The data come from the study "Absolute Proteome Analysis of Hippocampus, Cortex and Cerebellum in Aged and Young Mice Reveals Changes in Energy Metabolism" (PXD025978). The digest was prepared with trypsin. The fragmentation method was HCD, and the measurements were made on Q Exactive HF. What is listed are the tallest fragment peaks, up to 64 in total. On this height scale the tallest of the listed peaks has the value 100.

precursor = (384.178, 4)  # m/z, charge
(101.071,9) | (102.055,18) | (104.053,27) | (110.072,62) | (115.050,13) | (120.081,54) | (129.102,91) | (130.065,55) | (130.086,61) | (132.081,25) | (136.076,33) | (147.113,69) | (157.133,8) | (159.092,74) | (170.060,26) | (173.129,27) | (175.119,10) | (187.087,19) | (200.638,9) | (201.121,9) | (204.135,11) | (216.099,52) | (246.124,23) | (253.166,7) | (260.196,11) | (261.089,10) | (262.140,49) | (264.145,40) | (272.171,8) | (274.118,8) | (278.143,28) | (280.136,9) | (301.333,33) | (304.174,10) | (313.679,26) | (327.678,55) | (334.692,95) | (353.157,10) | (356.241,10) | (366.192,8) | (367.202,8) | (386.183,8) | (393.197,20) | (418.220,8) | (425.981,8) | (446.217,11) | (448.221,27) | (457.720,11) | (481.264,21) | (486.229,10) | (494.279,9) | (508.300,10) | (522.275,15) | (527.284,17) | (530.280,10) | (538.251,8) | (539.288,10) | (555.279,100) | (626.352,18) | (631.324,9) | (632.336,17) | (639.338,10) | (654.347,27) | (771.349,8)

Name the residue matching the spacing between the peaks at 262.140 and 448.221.
The separation is 186.081, consistent with tryptophan (W) at residue mass 186.079.

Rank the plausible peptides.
{"FRNHVMEGDWDK": "99%"}

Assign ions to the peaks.
555.279 (b4), 129.102 (y1-H2O), 159.092 (imm(W)), 147.113 (y1), 110.072 (imm(H)), 130.086 (y1-NH3), 327.678 (b5 2+), 120.081 (imm(F)), 216.099 (y3-NH3 2+), 262.140 (y2), 278.143 (b4 2+), 654.347 (b5), 104.053 (imm(M)), 448.221 (y3), 393.197 (b6 2+), 626.352 (a5), 102.055 (imm(E)), 527.284 (a4), 457.720 (b7 2+), 261.089 (internal-ME), 486.229 (b8 2+), 304.174 (b2), 538.251 (b4-NH3), 418.220 (b3)

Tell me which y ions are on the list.
y1, y2 and y3.

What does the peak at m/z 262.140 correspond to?
m/z 262.140 represents y2, namely the last 2 residues (DK), charge 1+.

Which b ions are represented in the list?
b2, b3, b4, b5, b6, b7 and b8.

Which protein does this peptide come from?
WD repeat-containing protein 26 (Wdr26, Q8C6G8), residues 143 to 154.